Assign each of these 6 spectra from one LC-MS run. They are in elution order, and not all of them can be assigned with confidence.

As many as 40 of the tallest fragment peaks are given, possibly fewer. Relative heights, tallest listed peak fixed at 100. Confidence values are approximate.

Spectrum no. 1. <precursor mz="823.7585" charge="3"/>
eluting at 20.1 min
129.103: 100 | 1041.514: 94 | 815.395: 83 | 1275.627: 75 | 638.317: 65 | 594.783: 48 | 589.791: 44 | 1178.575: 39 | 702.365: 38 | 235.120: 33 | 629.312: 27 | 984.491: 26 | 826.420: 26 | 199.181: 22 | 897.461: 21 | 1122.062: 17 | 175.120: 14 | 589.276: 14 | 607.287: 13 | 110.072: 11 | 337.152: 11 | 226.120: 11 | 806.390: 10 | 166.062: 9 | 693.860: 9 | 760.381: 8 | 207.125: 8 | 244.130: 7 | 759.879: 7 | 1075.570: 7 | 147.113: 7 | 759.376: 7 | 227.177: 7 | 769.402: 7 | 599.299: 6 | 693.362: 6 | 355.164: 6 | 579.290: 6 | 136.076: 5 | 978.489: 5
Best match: IISSIEQKEESRGNEDHVASIK (tentative, 60%)
Observed mass: 2468.254 Da
Fragment annotation: 110.072 is immonium H, 129.103 is y1-H2O, 147.113 is y1, 199.181 is a2, 227.177 is b2, 978.489 is y17^2+, 1122.062 is y20^2+, 1178.575 is y21^2+
Probable co-eluting peptide: EDKPHGSAGGLYNFR [z=2] - 175.120 is y1, 599.299 is y4, 607.287 is b5, 769.402 is y6, 897.461 is y8, 984.491 is y9, 1041.514 is y10, 1275.627 is y12

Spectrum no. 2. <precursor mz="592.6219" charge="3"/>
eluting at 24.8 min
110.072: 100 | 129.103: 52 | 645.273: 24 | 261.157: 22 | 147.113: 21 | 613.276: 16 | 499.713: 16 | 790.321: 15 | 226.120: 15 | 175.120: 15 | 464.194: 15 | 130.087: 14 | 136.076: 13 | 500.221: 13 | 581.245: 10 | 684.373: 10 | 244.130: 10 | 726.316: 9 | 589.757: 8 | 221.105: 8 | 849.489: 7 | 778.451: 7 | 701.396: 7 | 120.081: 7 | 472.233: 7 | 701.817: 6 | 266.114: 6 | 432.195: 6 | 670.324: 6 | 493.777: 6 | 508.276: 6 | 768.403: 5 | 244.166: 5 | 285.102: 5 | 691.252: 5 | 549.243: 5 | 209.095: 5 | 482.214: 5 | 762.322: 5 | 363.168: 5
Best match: HM(ox)EGYGVHAYQLINK (firm, 99%)
Precursor error: -1.2 ppm
Share of listed intensity explained: 71%
Observed mass: 1774.844 Da
Fragment annotation: 110.072 is immonium H, 129.103 is y1-H2O, 130.087 is y1-NH3, 136.076 is immonium Y, 147.113 is y1, 221.105 is b2-CH4SO, 244.130 is y2-NH3, 244.166 is y4^2+, 261.157 is y2, 285.102 is b2, 363.168 is int AYQ, 464.194 is b8^2+, 493.777 is y8^2+, 499.713 is b9^2+, 581.245 is b10^2+, 645.273 is b11^2+, 691.252 is b6, 701.817 is b12^2+, 762.322 is a7, 778.451 is y6, 790.321 is b7, 849.489 is y7

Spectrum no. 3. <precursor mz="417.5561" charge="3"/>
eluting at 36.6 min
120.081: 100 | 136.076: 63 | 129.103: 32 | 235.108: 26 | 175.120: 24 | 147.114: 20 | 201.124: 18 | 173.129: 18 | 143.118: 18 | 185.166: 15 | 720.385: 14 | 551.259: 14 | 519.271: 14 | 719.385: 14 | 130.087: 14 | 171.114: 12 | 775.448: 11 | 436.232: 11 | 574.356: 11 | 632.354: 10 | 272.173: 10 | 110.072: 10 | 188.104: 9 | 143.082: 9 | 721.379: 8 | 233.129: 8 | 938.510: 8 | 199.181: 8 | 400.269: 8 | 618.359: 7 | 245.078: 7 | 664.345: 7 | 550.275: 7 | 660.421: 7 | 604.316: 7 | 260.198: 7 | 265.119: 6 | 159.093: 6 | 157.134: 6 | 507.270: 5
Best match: NTPYDFLKPR (firm, 99%)
Precursor error: +0.8 ppm
Share of listed intensity explained: 39%
Observed mass: 1249.646 Da
Fragment annotation: 120.081 is immonium F, 136.076 is immonium Y, 175.120 is y1, 188.104 is a2, 272.173 is y2, 400.269 is y3, 660.421 is y5, 775.448 is y6, 938.510 is y7

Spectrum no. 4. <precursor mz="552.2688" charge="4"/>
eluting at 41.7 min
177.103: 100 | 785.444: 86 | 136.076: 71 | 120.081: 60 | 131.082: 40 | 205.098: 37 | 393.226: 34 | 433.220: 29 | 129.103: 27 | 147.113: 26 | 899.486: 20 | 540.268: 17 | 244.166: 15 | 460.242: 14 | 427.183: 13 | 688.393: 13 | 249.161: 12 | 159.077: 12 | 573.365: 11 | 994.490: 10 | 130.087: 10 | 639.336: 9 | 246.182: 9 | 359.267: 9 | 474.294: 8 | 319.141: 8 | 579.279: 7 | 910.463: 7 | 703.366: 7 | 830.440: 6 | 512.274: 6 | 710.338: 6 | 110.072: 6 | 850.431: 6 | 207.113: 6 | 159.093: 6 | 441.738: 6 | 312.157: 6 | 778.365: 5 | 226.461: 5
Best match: SAYEKLDEIYGSFDKPSEK (good, 90%)
Precursor error: -0.7 ppm
Share of listed intensity explained: 37%
Observed mass: 2205.046 Da
Fragment annotation: 120.081 is immonium F, 129.103 is y1-H2O, 130.087 is y1-NH3, 131.082 is a2, 136.076 is immonium Y, 147.113 is y1, 159.077 is b2, 460.242 is y4, 579.279 is b5, 703.366 is y6, 850.431 is y7, 994.490 is y9

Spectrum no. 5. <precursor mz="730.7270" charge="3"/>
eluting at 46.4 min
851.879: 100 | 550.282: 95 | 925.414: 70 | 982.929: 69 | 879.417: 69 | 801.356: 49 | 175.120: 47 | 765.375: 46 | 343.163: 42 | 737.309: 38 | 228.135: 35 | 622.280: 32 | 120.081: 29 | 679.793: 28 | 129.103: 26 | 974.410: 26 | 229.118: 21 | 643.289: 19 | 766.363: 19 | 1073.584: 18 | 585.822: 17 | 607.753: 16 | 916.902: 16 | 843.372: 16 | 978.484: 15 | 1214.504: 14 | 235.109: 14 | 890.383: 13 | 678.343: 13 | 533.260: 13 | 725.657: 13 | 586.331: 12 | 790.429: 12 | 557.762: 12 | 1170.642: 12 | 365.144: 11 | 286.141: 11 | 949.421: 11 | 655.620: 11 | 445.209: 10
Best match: LVHVSTAGASPPPSVLAAMTQR (tentative, 60%)
Observed mass: 2189.159 Da
Fragment annotation: 175.120 is y1, 585.822 is y11^2+, 790.429 is y7, 1073.584 is y10, 1170.642 is y11

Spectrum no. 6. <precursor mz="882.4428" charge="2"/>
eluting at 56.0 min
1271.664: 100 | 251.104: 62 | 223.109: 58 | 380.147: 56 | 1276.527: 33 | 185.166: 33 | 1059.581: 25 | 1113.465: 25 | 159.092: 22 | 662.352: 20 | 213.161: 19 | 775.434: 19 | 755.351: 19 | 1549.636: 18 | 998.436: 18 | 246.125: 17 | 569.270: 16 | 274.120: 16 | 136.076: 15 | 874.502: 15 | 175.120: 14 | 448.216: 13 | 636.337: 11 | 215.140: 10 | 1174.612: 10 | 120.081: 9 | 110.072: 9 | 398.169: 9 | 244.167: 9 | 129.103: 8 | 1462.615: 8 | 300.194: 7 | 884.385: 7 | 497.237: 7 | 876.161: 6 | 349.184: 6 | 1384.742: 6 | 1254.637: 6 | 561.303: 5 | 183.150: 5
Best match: SYELPDGQVITIGSER (firm, 99%)
Precursor error: -1.5 ppm
Share of listed intensity explained: 60%
Observed mass: 1762.871 Da
Fragment annotation: 136.076 is immonium Y, 175.120 is y1, 215.140 is int IT, 223.109 is a2, 251.104 is b2, 380.147 is b3, 398.169 is int PDGQ, 448.216 is y4, 497.237 is int PDGQV, 561.303 is y5, 636.337 is y12^2+, 662.352 is y6, 775.434 is y7, 874.502 is y8, 1059.581 is y10, 1174.612 is y11, 1254.637 is y12-NH3, 1271.664 is y12, 1384.742 is y13
Probable co-eluting peptide: LVSWYDNEWGYSSR [z=2] - 213.161 is b2, 300.194 is b3, 349.184 is y3, 569.270 is y5, 755.351 is y6, 998.436 is y8, 1113.465 is y9, 1276.527 is y10, 1462.615 is y11, 1549.636 is y12

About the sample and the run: Digestion was done with trypsin. Fragmentation method: HCD.